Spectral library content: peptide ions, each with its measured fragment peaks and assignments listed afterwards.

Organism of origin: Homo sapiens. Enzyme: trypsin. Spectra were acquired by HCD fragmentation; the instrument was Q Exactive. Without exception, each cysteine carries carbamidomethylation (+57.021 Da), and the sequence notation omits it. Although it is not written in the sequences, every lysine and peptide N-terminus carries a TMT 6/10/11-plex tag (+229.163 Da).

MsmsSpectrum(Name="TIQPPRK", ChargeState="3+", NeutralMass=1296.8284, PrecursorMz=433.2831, mzs=np.array([120.081, 143.118, 175.119, 230.170, 246.155, 298.191, 303.222, 306.705, 321.194, 331.218, 355.232, 363.745, 371.726, 376.275, 415.242, 416.306, 420.234, 429.239, 444.301, 450.761, 455.751, 461.328, 463.307, 470.792, 515.351, 534.839, 544.366, 555.336, 558.344, 562.347, 570.359, 570.858, 572.361, 612.403, 709.456, 726.484, 783.452, 981.583, 983.583, 989.598]), intensities=np.array([11, 9, 13, 90, 11, 9, 11, 17, 9, 32, 29, 17, 33, 54, 23, 14, 15, 9, 62, 8, 9, 26, 35, 82, 12, 21, 9, 10, 9, 15, 51, 83, 100, 47, 38, 18, 10, 11, 29, 10]), annotation=["", "", "", "whole tag", "", "", "a1", "y3-17^2", "", "b1", "y4-17^2", "y4^2", "", "y1", "", "a2", "", "", "b2", "", "", "", "", "", "y2-17", "", "a3", "b3-17", "", "", "", "", "b3", "y3-17", "y4-17", "y4", "", "", "", ""])
Chance of being right: 90%